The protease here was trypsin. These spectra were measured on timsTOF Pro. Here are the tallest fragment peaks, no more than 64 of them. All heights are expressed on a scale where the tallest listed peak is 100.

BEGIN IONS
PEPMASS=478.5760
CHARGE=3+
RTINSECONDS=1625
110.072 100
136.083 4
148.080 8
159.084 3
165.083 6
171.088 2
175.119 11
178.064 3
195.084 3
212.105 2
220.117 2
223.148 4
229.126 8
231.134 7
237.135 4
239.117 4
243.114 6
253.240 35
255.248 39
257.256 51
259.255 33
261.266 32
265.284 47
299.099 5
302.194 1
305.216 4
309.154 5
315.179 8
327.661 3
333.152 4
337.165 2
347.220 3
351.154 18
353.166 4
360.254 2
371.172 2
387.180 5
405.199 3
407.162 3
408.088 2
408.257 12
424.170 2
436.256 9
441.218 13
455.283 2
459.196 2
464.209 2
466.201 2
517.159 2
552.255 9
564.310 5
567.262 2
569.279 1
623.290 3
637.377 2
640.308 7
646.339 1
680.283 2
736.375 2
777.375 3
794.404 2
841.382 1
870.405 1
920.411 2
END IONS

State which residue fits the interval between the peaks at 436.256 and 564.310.
It works out to 128.054, which fits glutamine (Q) (residue mass 128.059).

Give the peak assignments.
175.12: y1+ +R
441.22: y3+ +HE
569.28: y4+ +Q
640.31: y5+ +A
870.41: y7+ +TE
436.26: b1+ +[TMTpro]-M
564.31: b2+ +Q
794.40: b4+ +TE
212.11: y3-H2O++
552.26: y4-NH3+
623.29: y5-NH3+
777.38: b4-NH3+
408.26: a1+
466.20: int EAQH
110.07: imm(H)
305.22: cleaved tag

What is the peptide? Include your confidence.
[TMTpro]-MQTEAQHER
Confidence: near certain, 99%